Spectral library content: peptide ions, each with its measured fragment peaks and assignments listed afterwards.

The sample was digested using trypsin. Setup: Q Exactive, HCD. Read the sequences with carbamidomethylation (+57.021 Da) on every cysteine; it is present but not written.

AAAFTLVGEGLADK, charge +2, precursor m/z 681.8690
<peaks>
• [101.071, 17]
• [102.055, 12] "imm E"
• [110.072, 13]
• [115.087, 35] "a2"
• [120.081, 100] "imm F"
• [129.067, 14]
• [129.103, 58] "y1-H2O"
• [130.066, 10]
• [130.087, 18] "y1-NH3"
• [133.044, 24]
• [133.086, 9]
• [136.076, 78]
• [143.082, 61] "b2"
• [143.119, 16]
• [147.113, 40] "y1"
• [155.118, 8]
• [157.134, 8]
• [159.092, 34]
• [159.112, 17]
• [169.098, 26]
• [169.135, 10]
• [171.113, 25]
• [173.129, 11]
• [175.119, 11]
• [179.049, 8]
• [183.150, 11]
• [185.129, 8]
• [187.071, 8]
• [187.108, 10]
• [187.145, 14]
• [191.118, 20]
• [197.129, 14]
• [201.124, 14]
• [212.102, 8]
• [214.120, 67] "b3"
• [215.140, 14]
• [219.114, 8]
• [225.043, 11]
• [226.119, 13]
• [229.099, 8]
• [229.120, 14]
• [231.115, 8]
• [235.145, 48]
• [239.096, 11]
• [240.099, 17]
• [243.134, 8]
• [244.094, 11] "internal GEG"
• [244.129, 11] "y2-H2O"
• [246.128, 56]
• [249.124, 12]
• [262.140, 36] "y2"
• [263.140, 29]
• [274.124, 18]
• [284.198, 9]
• [288.135, 9]
• [301.152, 9]
• [302.151, 13] "internal AFT-H2O"
• [316.167, 9]
• [319.198, 8]
• [320.161, 13] "internal AFT"
• [333.186, 16]
• [339.203, 8]
• [345.160, 8]
• [354.677, 12]
• [373.189, 9]
• [375.224, 11]
• [410.241, 14]
• [434.155, 15]
• [444.225, 12] "b5-H2O"
• [446.263, 10] "y4"
• [462.237, 8] "b5"
• [486.276, 10]
• [503.287, 25] "y5"
• [518.264, 11]
• [521.256, 8]
• [549.307, 8]
• [557.308, 12] "b6-H2O"
• [594.300, 9]
• [609.326, 15]
• [632.324, 12] "y6"
• [634.347, 17]
• [645.351, 14]
• [646.359, 65] "y13++"
• [689.349, 87] "y7"
• [708.344, 12]
• [747.428, 27]
• [778.419, 13]
• [788.420, 50] "y8"
• [809.419, 9]
• [827.426, 19]
• [860.512, 10]
• [873.462, 14]
• [880.455, 10]
• [901.503, 29] "y9"
• [931.544, 12]
• [951.494, 10]
• [1002.544, 42] "y10"
• [1091.572, 14]
• [1101.574, 12]
• [1149.626, 8] "y11"
</peaks>
Estimated confidence: very high, 98%

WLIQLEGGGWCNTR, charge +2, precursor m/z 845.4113
<peaks>
• [120.081, 47]
• [129.102, 24]
• [130.065, 100]
• [133.043, 7] "imm C(cam)"
• [136.076, 47]
• [143.118, 8]
• [147.076, 6]
• [147.113, 9]
• [156.077, 8]
• [159.091, 42] "imm W"
• [169.133, 6]
• [171.113, 8]
• [173.092, 7]
• [175.119, 14] "y1"
• [183.149, 12]
• [185.092, 7]
• [185.165, 7]
• [187.071, 9]
• [187.087, 8]
• [187.108, 20]
• [187.144, 13]
• [193.097, 13]
• [197.128, 15]
• [199.180, 8]
• [200.140, 21]
• [201.123, 21]
• [204.134, 8]
• [211.144, 11]
• [213.159, 9]
• [215.139, 23]
• [225.124, 8]
• [227.102, 8]
• [227.175, 6]
• [228.134, 16]
• [229.118, 15]
• [229.155, 7]
• [230.115, 7]
• [235.108, 16]
• [242.150, 27]
• [243.134, 9]
• [244.166, 6]
• [245.186, 10]
• [249.123, 7]
• [254.150, 6]
• [255.150, 21]
• [258.090, 7]
• [263.103, 19]
• [263.138, 7]
• [269.175, 7]
• [270.109, 13]
• [272.176, 83] "a2"
• [276.166, 7] "y2"
• [277.119, 9]
• [283.143, 11]
• [298.176, 17]
• [299.172, 6]
• [300.173, 62] "b2"
• [313.151, 6]
• [315.167, 7]
• [316.187, 8]
• [326.171, 7]
• [327.203, 7]
• [341.139, 12]
• [346.140, 32]
• [349.237, 8]
• [355.234, 11] "internal LIQ"
• [364.150, 32]
• [366.130, 9]
• [368.161, 12]
• [383.112, 15]
• [390.206, 9] "y3"
• [413.257, 14] "b3"
• [428.180, 10]
• [431.228, 7]
• [459.223, 20]
• [477.236, 8]
• [483.201, 12]
• [484.210, 14]
• [506.226, 13]
• [550.239, 9] "y4"
• [580.259, 9]
• [600.306, 8]
• [608.772, 8]
• [615.281, 6]
• [630.786, 9]
• [648.293, 13]
• [719.331, 8]
• [793.344, 7] "y6"
• [850.362, 14] "y7"
• [907.383, 55] "y8"
• [924.456, 7]
• [981.431, 9]
• [1000.542, 8]
• [1036.429, 71] "y9"
• [1094.509, 8]
• [1149.510, 46] "y10"
• [1184.570, 9]
• [1260.553, 15] "y11-NH3"
• [1277.562, 39] "y11"
• [1390.656, 24] "y12"
</peaks>
Estimated confidence: very high, 99%